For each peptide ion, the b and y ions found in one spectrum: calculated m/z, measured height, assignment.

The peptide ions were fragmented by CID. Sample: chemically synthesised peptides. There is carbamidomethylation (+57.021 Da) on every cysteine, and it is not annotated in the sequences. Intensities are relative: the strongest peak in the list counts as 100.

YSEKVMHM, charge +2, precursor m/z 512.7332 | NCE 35
150.058 4 y1
251.103 23 b2
287.117 33 y2
304.158 1 b5++
323.164 2 y5++
369.678 1 b6++
380.145 8 b3
387.685 11 y6++
418.158 23 y3
431.202 48 y7++
438.208 100 b7++
517.226 4 y4
607.309 16 b5
645.321 26 y5
738.349 26 b6
774.364 38 y6
861.396 16 y7
875.408 24 b7

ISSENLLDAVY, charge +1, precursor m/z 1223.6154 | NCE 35
467.214 1 y4
531.241 4 b5
644.325 9 b6
757.409 7 b7
807.425 3 y7
872.436 14 b8
936.467 2 y8
943.473 29 b9
1023.499 2 y9
1042.542 100 b10

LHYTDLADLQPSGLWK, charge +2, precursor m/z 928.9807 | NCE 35
333.192 5 y2
414.214 14 b3
446.276 1 y3
503.298 3 y4
515.261 3 b4
590.330 2 y5
630.288 15 b5
687.382 100 y6
743.372 28 b6
803.909 2 y14++
814.409 31 b7
815.441 23 y7
855.928 3 b15++
872.439 22 y15++
1042.520 34 b9
1043.552 51 y9
1114.589 36 y10
1170.579 72 b10
1227.673 21 y11
1267.632 1 b11
1342.700 13 y12
1354.664 2 b12
1411.685 2 b13
1443.748 25 y13
1524.769 9 b14
1606.811 45 y14
1710.849 3 b15

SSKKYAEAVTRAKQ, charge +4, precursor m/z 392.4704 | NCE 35
147.076 19 y1
175.071 6 b2
216.134 3 b4++
234.813 2 y6+++
258.492 1 y7+++
275.171 2 y2
289.152 7 b8+++
297.666 8 b5++
302.182 6 y5++
303.166 2 b3
325.186 2 y9+++
333.184 6 b6++
346.208 3 y3
351.716 12 y6++
355.857 4 b10+++
379.540 95 y10+++
387.235 1 y7++
397.706 3 b7++
407.891 11 b11+++
422.238 10 y11+++
431.261 7 b4
431.570 11 b12+++
433.224 9 b8++
451.756 21 y8++
464.937 53 y12+++
474.268 100 b13+++
482.759 11 b9++
487.275 27 y9++
493.947 30 y13+++
502.310 2 y4
568.807 11 y10++
594.325 2 b5
603.357 9 y5
611.333 1 b11++
632.854 17 y11++
646.852 2 b12++
665.362 2 b6
702.426 2 y6
773.463 2 y7
794.404 1 b7

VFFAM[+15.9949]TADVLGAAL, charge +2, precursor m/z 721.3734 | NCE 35
247.144 6 b2
331.198 25 y4
444.282 37 y5
543.350 12 y6
612.285 31 b5
658.377 37 y7
713.333 37 b6
784.370 31 b7
830.462 19 y9
899.397 12 b8
977.497 12 y10
998.465 69 b9
1048.534 12 y11
1111.549 81 b10
1168.571 25 b11
1239.608 100 b12
1310.645 12 b13

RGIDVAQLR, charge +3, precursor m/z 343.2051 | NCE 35
175.119 12 y1
208.634 9 y3++
221.624 2 b4++
244.153 32 y4++
271.158 18 b5++
288.203 21 y2
293.687 10 y5++
306.677 85 b6++
327.214 6 b3
351.201 1 y6++
370.706 15 b7++
407.743 3 y7++
416.262 100 y3
427.248 8 b8++
436.253 3 y8++
442.241 39 b4
487.299 41 y4
541.309 55 b5
586.367 2 y5
612.346 8 b6

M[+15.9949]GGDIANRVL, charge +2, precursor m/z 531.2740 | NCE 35
205.064 5 b2
231.170 5 y2
262.086 4 b3
286.679 2 y5++
343.221 3 y6++
377.113 18 b4
387.271 9 y3
416.193 47 b8++
429.246 2 y8++
457.756 24 y9++
465.727 100 b9++
490.197 32 b5
501.314 30 y4
561.234 10 b6
572.352 57 y5
675.277 7 b7
685.436 18 y6
800.462 9 y7
831.378 11 b8
857.484 6 y8
914.505 4 y9
930.446 4 b9

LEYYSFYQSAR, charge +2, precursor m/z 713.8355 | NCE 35
243.134 18 b2
246.156 3 y2
333.188 17 y3
406.197 23 b3
461.247 20 y4
569.261 15 b4
592.772 42 y9++
624.310 46 y5
656.293 9 b5
657.293 4 y10++
771.378 39 y6
803.361 14 b6
858.410 100 y7
966.424 9 b7
1021.474 49 y8
1094.483 14 b8
1181.515 5 b9
1184.537 66 y9
1252.552 4 b10
1313.580 2 y10

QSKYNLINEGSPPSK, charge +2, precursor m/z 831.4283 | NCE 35
331.198 9 y3
344.193 3 b3
428.250 100 y4
507.256 6 b4
515.282 9 y5
572.304 34 y6
621.299 3 b5
659.836 3 y12++
666.333 9 b12++
701.346 25 y7
714.859 6 b13++
723.883 59 y13++
734.383 9 b6
758.376 22 b14++
767.399 41 y14++
815.389 91 y8
847.467 6 b7
928.473 56 y9
1041.557 31 y10
1090.553 12 b9
1147.574 9 b10
1155.600 44 y11
1234.606 41 b11
1318.664 47 y12
1446.759 6 y13